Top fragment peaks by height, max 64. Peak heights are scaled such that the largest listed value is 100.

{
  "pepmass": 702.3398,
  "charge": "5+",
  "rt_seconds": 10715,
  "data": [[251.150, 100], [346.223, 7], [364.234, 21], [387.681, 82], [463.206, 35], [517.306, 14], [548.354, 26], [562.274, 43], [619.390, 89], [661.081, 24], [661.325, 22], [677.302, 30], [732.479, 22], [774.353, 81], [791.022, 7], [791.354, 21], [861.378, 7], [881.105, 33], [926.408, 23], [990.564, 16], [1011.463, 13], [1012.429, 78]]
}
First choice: HLILAAIEEFPHIPVC(cam)MHQDHGTSPDVC(cam)QR (confidence 0.90)
Formula: C152H235N45O45S3 | Calculated mass: 3506.6646 Da | Bond coverage: 13 of 29 | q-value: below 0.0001 | Source protein: Fructose-1,6-bisphosphate aldolase (fba, Q88D67) | Measured neutral mass: 3506.663 Da | Order not shown by the fragments: H1-L2, L4-A5, P11-I13, P14-T23, C28-R30
Explained peaks:
* 251.15 = b2
* 346.22 = b3-18
* 364.23 = b3
* 387.68 = y6^2
* 463.21 = y3
* 548.35 = b5
* 562.27 = y4
* 619.39 = b6
* 677.30 = y5
* 732.48 = b7
* 774.35 = y6
* 791.02 = y20^3
* 861.38 = y7
* 990.56 = b9
* 1012.43 = y17^2

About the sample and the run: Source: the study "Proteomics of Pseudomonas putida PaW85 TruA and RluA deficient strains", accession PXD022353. The biological material was derived from Pseudomonas putida KT2440. The proteins had been digested by trypsin. Data were collected on LTQ Orbitrap XL.